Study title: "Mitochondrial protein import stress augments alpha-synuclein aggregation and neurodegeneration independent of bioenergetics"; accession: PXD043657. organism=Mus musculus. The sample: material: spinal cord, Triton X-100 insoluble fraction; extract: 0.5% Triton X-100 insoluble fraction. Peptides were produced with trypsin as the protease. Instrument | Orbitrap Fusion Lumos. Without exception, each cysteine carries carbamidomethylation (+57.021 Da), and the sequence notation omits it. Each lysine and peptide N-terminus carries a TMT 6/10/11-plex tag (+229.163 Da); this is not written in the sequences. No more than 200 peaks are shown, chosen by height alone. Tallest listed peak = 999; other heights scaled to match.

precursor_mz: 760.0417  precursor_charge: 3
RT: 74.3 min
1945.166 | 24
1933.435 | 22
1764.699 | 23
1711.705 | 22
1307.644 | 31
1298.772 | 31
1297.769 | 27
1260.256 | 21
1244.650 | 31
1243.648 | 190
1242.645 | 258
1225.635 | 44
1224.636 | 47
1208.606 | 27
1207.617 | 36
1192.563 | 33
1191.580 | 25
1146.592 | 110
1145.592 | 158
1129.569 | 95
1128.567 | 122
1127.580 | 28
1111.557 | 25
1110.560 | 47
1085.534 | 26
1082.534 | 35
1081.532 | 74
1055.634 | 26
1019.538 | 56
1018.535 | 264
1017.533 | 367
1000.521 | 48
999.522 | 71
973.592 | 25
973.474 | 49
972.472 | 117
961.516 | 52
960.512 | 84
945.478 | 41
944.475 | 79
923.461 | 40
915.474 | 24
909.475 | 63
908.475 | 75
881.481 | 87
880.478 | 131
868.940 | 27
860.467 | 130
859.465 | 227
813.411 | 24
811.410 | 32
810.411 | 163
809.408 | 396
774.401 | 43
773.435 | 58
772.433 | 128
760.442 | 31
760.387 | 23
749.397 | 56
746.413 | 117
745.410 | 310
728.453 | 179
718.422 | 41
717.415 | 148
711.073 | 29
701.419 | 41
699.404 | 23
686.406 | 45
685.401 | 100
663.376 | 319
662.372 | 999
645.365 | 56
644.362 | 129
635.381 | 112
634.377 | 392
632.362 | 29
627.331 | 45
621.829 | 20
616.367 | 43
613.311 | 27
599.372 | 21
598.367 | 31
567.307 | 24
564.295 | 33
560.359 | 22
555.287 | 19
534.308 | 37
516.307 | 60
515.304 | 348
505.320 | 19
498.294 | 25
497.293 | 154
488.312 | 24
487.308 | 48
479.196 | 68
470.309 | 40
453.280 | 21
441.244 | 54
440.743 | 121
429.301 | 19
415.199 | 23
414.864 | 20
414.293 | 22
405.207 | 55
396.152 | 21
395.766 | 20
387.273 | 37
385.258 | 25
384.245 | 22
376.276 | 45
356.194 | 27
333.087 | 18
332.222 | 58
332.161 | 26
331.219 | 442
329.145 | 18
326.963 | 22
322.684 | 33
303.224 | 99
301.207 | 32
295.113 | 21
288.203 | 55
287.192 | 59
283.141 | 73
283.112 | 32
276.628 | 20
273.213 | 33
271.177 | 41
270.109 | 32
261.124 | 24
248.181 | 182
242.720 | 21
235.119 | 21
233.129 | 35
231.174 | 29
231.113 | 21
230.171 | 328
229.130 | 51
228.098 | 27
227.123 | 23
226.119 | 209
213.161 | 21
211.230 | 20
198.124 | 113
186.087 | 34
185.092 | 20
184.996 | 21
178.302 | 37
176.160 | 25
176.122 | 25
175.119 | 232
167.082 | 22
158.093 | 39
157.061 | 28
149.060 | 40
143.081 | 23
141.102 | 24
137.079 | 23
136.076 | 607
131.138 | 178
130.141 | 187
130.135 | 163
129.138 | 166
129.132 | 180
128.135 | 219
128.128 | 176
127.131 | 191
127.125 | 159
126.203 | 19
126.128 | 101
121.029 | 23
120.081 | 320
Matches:
1. TPSFM[Oxidation]YPQGTSSSQM[Oxidation]VLR 0.70
2. TPSFM[Oxidation]YPQGTSSQSM[Oxidation]VLR 0.25
The order of two neighbouring residues is in doubt.
Precursor neutral mass: 2277.103 Da
Fragment ions (first sequence): imm. F 120.081; reporter 126.128; reporter 127.125; reporter 127.131; reporter 128.128; reporter 128.135; reporter 129.132; reporter 129.138; reporter 130.135; reporter 130.141; reporter 131.138; imm. Y 136.076; imm. Y M+1 137.079; y_1-NH3 158.093; int PS-H2O 167.082; y_1 175.119; y_1 M+1 176.122; int PS 185.092; int QG 186.087; int PQ-CO 198.124; int VL 213.161; int PQ 226.119; int PQ M+1 227.123; intact tag 230.171; intact tag M+1 231.174; int YP-CO 233.129; int YP 261.124; y_2-NH3 271.177; int PQG 283.141; y_2 288.203; int FM[Oxidation] 295.113; a_1 303.224; b_1 331.219; int PSF 332.161; b_1 M+1 332.222; y_3 387.273; y_4-CH4SO 470.309; int PSFM[Oxidation] 479.196; a_3 487.308; a_3 M+1 488.312; b_3-H2O 497.293; b_3-H2O M+1 498.294; b_3 515.304; b_3 M+1 516.307; y_4 534.308; y_5-CH4SO 598.367; y_5-CH4SO M+1 599.372; a_4 634.377; a_4 M+1 635.381; b_4-H2O 644.362; b_4-H2O M+1 645.365; b_4 662.372; b_4 M+1 663.376; y_6-CH4SO 685.401; y_6-CH4SO M+1 686.406; b_5-CH4SO 745.410; b_5-CH4SO M+1 746.413; y_6 749.397; y_7-CH4SO 772.433; y_7-CH4SO M+1 773.435; b_5 809.408; b_5 M+1 810.411; b_5 M+2 811.410; y_8-CH4SO 859.465; y_8-CH4SO M+1 860.467; b_6-CH4SO 908.475; b_6-CH4SO M+1 909.475; y_8 923.461; a_6 944.475; a_6 M+1 945.478; y_9-CH4SO 960.512; y_9-CH4SO M+1 961.516; b_6 972.472; b_6 M+1 973.474; y_10-CH4SO 1017.533; y_10-CH4SO M+1 1018.535; y_10-CH4SO M+2 1019.538; y_10 1081.532; y_10 M+1 1082.534; y_11-CH4SO 1145.592; y_11-CH4SO M+1 1146.592; y_11-H2O 1191.580; y_11-NH3 1192.563; y_12-CH4SO 1242.645; y_12-CH4SO M+1 1243.648; y_12-CH4SO M+2 1244.650